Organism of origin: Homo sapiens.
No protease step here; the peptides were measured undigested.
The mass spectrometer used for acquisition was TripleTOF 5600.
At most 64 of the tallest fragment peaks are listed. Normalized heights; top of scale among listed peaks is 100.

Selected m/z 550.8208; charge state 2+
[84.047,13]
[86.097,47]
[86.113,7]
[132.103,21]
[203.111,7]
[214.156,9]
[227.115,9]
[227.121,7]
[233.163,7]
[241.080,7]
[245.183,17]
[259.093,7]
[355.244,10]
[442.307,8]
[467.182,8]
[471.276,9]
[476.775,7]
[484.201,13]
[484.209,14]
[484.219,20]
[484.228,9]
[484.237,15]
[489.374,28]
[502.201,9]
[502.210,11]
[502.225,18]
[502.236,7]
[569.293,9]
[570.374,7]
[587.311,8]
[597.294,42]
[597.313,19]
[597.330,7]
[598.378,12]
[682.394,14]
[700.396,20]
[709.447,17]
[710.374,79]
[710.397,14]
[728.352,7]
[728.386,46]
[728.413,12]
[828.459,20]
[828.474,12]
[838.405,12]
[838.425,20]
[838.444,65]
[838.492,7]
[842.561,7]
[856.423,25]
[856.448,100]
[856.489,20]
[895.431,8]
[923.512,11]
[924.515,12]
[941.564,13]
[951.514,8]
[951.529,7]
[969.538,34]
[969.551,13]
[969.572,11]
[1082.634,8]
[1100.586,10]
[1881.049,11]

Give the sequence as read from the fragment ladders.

With a charge of 2+, the precursor at m/z 550.8208 amounts to 1099.627 Da as a neutral molecule.

From a start of water plus a proton (19.018), the y ions read from the C-terminal end:
y1 132.103: +113.085 = L/I
y2 245.183: +113.080 = L/I
y? 842.561: +597.378 = a stretch of undetermined residues
Final y -> MH+: 258.07 = tentatively E + E

b series from the N-terminal end, starting value H+ (1.007):
b2 259.093: +258.086 = tentatively E + E
b4 502.225: +243.132 = a gap that could be D + K, or R + S
b6 728.386: +226.161 = tentatively L/I + L/I
b7 856.448: +128.062 = Q
b8 969.538: +113.090 = L/I
From the last b ion to the whole peptide (MH+, less water): 113.09 = L/I

These steps get as far as [gap 258.086][gap 243.132][gap 226.161]QLL, leaving the gaps open. Each L may be isoleucine.

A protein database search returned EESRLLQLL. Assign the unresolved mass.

- EE: calculated 258.085, observed 258.086
- SR: calculated 243.133, observed 243.132
- LL: calculated 226.168, observed 226.161
Its calculated mass is 1099.624 Da, and the precursor gives 1099.627.

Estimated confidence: 0.99
Peak labels:
  86.097 L/I immonium
  132.103 y1+
  241.080 b2-H2O+
  245.183 y2+
  259.093 b2+
  484.219 b4-H2O+
  502.225 b4+
  597.294 b5-H2O+
  700.396 a6+
  710.374 b6-H2O+
  728.386 b6+
  828.459 a7+
  838.444 b7-H2O+
  842.561 y7+
  856.448 b7+
  951.529 b8-H2O+
  969.538 b8+